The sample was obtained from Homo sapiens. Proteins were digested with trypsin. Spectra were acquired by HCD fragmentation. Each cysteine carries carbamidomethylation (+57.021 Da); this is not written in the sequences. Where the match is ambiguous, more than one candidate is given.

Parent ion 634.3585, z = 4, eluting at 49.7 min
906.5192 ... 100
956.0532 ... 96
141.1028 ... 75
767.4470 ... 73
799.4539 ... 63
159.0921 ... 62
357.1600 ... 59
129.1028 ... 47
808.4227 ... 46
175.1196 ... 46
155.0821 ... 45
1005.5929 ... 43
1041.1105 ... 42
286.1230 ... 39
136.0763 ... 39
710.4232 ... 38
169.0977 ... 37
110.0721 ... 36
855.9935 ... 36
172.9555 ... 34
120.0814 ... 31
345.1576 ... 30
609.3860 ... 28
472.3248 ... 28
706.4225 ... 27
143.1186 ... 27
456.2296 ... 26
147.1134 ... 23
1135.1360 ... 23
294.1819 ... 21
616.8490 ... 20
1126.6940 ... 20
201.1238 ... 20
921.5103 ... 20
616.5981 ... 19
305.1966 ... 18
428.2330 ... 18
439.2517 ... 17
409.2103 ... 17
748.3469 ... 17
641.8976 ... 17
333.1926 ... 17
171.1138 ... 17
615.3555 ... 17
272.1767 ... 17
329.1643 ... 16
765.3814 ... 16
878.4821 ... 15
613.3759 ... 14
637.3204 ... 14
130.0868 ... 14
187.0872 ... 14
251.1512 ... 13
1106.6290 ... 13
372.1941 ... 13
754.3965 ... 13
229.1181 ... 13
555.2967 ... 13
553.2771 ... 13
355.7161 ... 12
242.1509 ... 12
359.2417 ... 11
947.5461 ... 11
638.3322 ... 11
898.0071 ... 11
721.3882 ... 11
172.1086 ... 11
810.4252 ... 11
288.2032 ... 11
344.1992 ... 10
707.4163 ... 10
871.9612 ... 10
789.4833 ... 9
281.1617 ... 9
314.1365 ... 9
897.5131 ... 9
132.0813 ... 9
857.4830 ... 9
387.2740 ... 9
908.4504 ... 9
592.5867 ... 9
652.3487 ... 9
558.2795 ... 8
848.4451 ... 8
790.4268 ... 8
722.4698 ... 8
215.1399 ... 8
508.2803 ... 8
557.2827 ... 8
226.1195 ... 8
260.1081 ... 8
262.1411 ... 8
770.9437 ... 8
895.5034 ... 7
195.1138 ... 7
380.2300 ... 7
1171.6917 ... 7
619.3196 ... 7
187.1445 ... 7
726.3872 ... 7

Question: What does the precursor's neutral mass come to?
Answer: First m/z − 1.00728, then × 4: 2533.405 Da.

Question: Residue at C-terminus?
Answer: R = arginine.

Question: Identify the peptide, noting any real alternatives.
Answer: APPGMAVVTLGEERPIGHLHLALR (99%)

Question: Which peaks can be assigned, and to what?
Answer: 110.0721 is immonium H | 141.1028 is a2+ | 169.0977 is b2+ | 175.1196 is y1+ | 260.1081 is internal GMA | 286.1230 is internal PGM | 288.2032 is y2+ | 305.1966 is y5++ | 357.1600 is internal PGMA | 359.2417 is y3+ | 456.2296 is internal PGMAV | 472.3248 is y4+ | 555.2967 is internal PGMAVV | 609.3860 is y5+ | 616.5981 is y23++++ | 616.8490 is y23++++ isotope | 641.8976 is y11++ | 706.4225 is y12++ | 722.4698 is y6+ | 770.9437 is y13++ | 799.4539 is y14++ | 855.9935 is y15++ | 897.5131 is y16-H2O++ | 898.0071 is y16-NH3++ | 906.5192 is y16++ | 947.5461 is y17-NH3++ | 956.0532 is y17++ | 1005.5929 is y18++ | 1041.1105 is y19++ | 1106.6290 is y20++ | 1126.6940 is y10+ | 1135.1360 is y21++